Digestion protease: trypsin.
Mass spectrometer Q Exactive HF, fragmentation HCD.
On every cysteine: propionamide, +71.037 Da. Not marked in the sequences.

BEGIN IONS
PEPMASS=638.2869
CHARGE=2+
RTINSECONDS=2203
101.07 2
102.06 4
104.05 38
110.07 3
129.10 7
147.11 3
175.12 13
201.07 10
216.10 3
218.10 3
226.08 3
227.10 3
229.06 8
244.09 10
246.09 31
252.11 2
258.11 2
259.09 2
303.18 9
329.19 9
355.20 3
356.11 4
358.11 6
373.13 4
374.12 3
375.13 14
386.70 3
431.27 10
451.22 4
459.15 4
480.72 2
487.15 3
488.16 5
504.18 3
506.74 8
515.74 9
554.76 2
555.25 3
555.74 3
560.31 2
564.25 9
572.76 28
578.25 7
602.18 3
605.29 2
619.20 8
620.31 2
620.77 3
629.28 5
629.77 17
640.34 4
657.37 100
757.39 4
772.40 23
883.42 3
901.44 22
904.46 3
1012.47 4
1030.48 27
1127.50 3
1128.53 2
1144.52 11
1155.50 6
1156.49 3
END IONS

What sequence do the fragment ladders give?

Since the precursor at m/z 638.2869 has charge 2+, its neutral mass is 1274.559 Da.

Beginning at water plus a proton (19.018), read the y ions from the C-terminus:
y1 175.12: +156.10 = R
y2 303.18: +128.06 = Q
y3 431.27: +128.09 = K
y4 560.31: +129.04 = E
y5 657.37: +97.06 = P
y6 772.40: +115.03 = D
y7 901.44: +129.04 = E
y8 1030.48: +129.04 = E
y9 1144.52: +114.04 = N
Delta mass, final y ion to intact peptide (MH+): 131.05 = M

b series, reading in from the N-terminus, initial value a proton (1.007):
b2 246.09: +245.08 = possibly A + C(+71.04), or M + N
b3 375.13: +129.04 = E
b4 504.18: +129.05 = E
b5 619.20: +115.02 = D

With a calculated mass of 1274.556 Da, MNEEDPEKQR is the matched peptide.

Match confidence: 99%
Fragment ions:
* 101.07 = Imm-Q
* 102.06 = Imm-E
* 104.05 = Imm-M
* 175.12 = y1
* 216.10 = internal NE-28
* 218.10 = a2
* 226.08 = internal NE-18
* 227.10 = internal PE
* 229.06 = b2-17
* 244.09 = internal NE
* 246.09 = b2
* 259.09 = internal EE
* 303.18 = y2
* 329.19 = y5^2
* 355.20 = internal PEK
* 356.11 = internal EED-18
* 358.11 = b3-17
* 373.13 = internal NEE
* 374.12 = internal EED
* 375.13 = b3
* 386.70 = y6^2
* 431.27 = y3
* 451.22 = y7^2
* 487.15 = b4-17
* 488.16 = internal NEED
* 504.18 = b4
* 506.74 = y8-18^2
* 515.74 = y8^2
* 560.31 = y4
* 564.25 = y9-17^2
* 572.76 = y9^2
* 602.18 = b5-17
* 619.20 = b5
* 629.28 = prec-18^2
* 629.77 = prec-17^2
* 640.34 = y5-17
* 657.37 = y5
* 772.40 = y6
* 883.42 = y7-18
* 901.44 = y7
* 1012.47 = y8-18
* 1030.48 = y8
* 1127.50 = y9-17
* 1144.52 = y9